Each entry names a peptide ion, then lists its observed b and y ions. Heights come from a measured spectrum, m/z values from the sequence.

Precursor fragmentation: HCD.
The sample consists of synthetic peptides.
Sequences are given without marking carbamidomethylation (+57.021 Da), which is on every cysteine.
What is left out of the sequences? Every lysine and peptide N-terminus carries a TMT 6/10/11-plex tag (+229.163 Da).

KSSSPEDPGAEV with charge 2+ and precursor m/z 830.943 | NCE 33
472.240 [160] [y5]
537.813 [40] [b6++]
587.428 [20] [b1]
595.327 [1000] [b7++]
643.853 [40] [b8++]
672.364 [130] [b9++]
707.883 [150] [b10++]
772.404 [160] [b11++]
813.362 [10] [y8]
848.524 [40] [b4]
1074.620 [30] [b6]
1189.646 [180] [b7]

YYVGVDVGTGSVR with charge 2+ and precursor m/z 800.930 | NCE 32
175.119 [360] [y1]
393.234 [460] [b1]
418.241 [30] [y4]
556.297 [390] [b2]
576.310 [90] [y6]
655.365 [320] [b3]
675.378 [1000] [y7]
712.387 [170] [b4]
790.405 [170] [y8]
811.455 [150] [b5]
889.474 [60] [y9]
926.482 [760] [b6]
946.495 [450] [y10]
1025.551 [150] [b7]
1045.564 [340] [y11]
1082.572 [60] [b8]
1183.620 [60] [b9]
1208.627 [410] [y12]
1240.641 [40] [b10]
1327.673 [50] [b11]
1426.742 [100] [b12]

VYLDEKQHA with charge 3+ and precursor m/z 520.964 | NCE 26
227.114 [140] [y2]
329.239 [20] [b1]
355.172 [20] [y3]
356.719 [30] [y4++]
421.240 [140] [y5++]
492.302 [30] [b2]
603.860 [280] [b6++]
605.386 [40] [b3]
616.827 [30] [y8++]
667.890 [1000] [b7++]
720.413 [200] [b4]
849.456 [40] [b5]

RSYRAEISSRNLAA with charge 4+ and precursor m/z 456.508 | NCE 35
161.092 [174] [y2]
264.827 [130] [b4+++]
331.521 [435] [b6+++]
388.219 [1000] [y4]
416.238 [261] [y8++]
479.270 [304] [b10+++]
517.285 [826] [b11+++]
554.979 [435] [b12+++]
578.658 [261] [b13+++]
631.352 [87] [y6]
718.384 [174] [y7]
719.376 [87] [y13++]
831.468 [130] [y8]

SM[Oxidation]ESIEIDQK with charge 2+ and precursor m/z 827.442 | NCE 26
317.202 [100] [b1]
376.276 [130] [y1]
464.238 [40] [b2]
504.334 [1000] [y2]
593.280 [120] [b3]
619.361 [150] [y3]
680.312 [50] [b4]
732.445 [140] [y4]
793.396 [100] [b5]
861.488 [130] [y5]
922.439 [100] [b6]
974.572 [50] [y6]
1035.523 [80] [b7]
1061.604 [140] [y7]
1150.550 [600] [b8]
1190.647 [50] [y8]
1278.609 [50] [b9]

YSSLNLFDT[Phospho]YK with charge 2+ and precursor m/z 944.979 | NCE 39
376.276 [1000] [y1]
393.234 [650] [b1]
480.266 [410] [b2]
539.339 [720] [y2]
567.298 [670] [b3]
680.382 [380] [b4]
794.425 [940] [b5]
907.509 [380] [b6]
1054.577 [200] [b7]
1169.604 [260] [b8]

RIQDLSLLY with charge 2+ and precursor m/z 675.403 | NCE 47
182.081 [90] [y1]
295.165 [30] [y2]
371.724 [1000] [b4++]
386.271 [90] [b1]
428.266 [100] [b5++]
471.782 [170] [b6++]
499.355 [70] [b2]
627.414 [60] [b3]
742.441 [500] [b4]
855.525 [100] [b5]
942.557 [160] [b6]
1055.641 [20] [b7]

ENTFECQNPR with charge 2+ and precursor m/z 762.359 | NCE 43
175.119 [377] [y1]
272.172 [1000] [y2]
359.213 [805] [b1]
386.215 [169] [y3]
402.177 [26] [y6++]
473.256 [506] [b2]
514.273 [156] [y4]
574.303 [805] [b3]
674.304 [480] [y5]
721.372 [545] [b4]
803.346 [143] [y6]
850.414 [636] [b5]
950.415 [156] [y7]
1010.445 [182] [b6]
1051.463 [117] [y8]
1138.504 [65] [b7]
1165.505 [221] [y9]
1252.547 [52] [b8]

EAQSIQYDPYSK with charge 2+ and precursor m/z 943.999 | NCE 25
359.213 [80] [b1]
376.276 [60] [y1]
430.250 [60] [b2]
463.308 [60] [y2]
558.308 [100] [b3]
645.341 [80] [b4]
723.424 [1000] [y4]
758.425 [130] [b5]
838.451 [100] [y5]
886.483 [130] [b6]
1001.514 [90] [y6]
1049.547 [80] [b7]
1129.573 [110] [y7]
1164.573 [800] [b8]
1242.657 [40] [y8]
1329.689 [70] [y9]
1424.690 [20] [b10]
1457.747 [30] [y10]
1511.722 [20] [b11]
1528.785 [50] [y11]

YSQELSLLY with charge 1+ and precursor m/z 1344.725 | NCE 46
393.234 [1000] [b1]
480.266 [870] [b2]
608.324 [770] [b3]
737.367 [810] [b4]
850.451 [110] [b5]
937.483 [20] [b6]

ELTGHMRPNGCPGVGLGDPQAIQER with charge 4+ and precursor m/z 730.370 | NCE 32
175.119 [100] [y1]
304.162 [50] [y2]
359.213 [50] [b1]
384.216 [20] [b5++]
421.230 [480] [y7++]
432.220 [100] [y3]
472.297 [30] [b2]
478.743 [20] [y8++]
494.910 [200] [b11+++]
527.787 [40] [b7++]
545.304 [140] [y4]
546.268 [330] [b13+++]
573.345 [40] [b3]
579.291 [40] [b14+++]
592.307 [20] [y11++]
598.298 [100] [b15+++]
616.341 [270] [y5]
630.366 [40] [b4]
633.335 [40] [b9++]
655.000 [10] [b17+++]
661.845 [60] [b10++]
670.352 [20] [y13++]
693.342 [30] [b18+++]
718.878 [20] [y14++]
741.861 [510] [b11++]
744.400 [160] [y6]
767.425 [30] [b5]
790.387 [20] [b12++]
818.898 [970] [b13++]
827.404 [60] [y16++]
841.453 [1000] [y7]
868.432 [360] [b14++]
896.943 [800] [b15++]
898.465 [40] [b6]
915.453 [20] [b24+++]
953.485 [80] [b16++]
956.480 [90] [y8]
981.996 [100] [b17++]
1013.501 [360] [y9]
1039.509 [450] [b18++]
1126.585 [40] [y10]
1183.607 [220] [y11]

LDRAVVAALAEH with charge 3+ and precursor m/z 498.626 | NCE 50
156.077 [1000] [y1]
285.119 [20] [y2]
307.695 [120] [b3++]
343.213 [60] [b4++]
343.254 [60] [b1]
356.156 [20] [y3]
392.748 [140] [b5++]
442.282 [260] [b6++]
458.281 [130] [b2]
477.800 [370] [b7++]
513.319 [160] [b8++]
569.861 [10] [b9++]
614.382 [20] [b3]
685.419 [10] [b4]
784.488 [30] [b5]
883.556 [40] [b6]
954.593 [80] [b7]
1025.630 [40] [b8]

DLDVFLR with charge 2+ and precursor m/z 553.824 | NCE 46
175.119 [460] [y1]
288.203 [40] [y2]
345.197 [200] [b1]
435.271 [30] [y3]
458.281 [90] [b2]
534.340 [250] [y4]
573.308 [1000] [b3]
649.367 [20] [y5]
672.377 [190] [b4]
762.451 [80] [y6]
819.445 [30] [b5]

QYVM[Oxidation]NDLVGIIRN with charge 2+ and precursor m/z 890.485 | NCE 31
133.061 [20] [y1]
289.162 [90] [y2]
358.229 [1000] [b1]
402.246 [90] [y3]
515.330 [40] [y4]
521.292 [520] [b2]
572.352 [270] [y5]
620.361 [480] [b3]
671.420 [110] [y6]
784.504 [970] [y7]
824.458 [310] [b12++]
899.531 [70] [y8]
996.466 [290] [b6]
1013.574 [110] [y9]
1109.550 [60] [b7]
1160.609 [30] [y10]
1208.618 [80] [b8]
1259.678 [40] [y11]
1265.640 [50] [b9]
1378.724 [30] [b10]
1422.741 [50] [y12]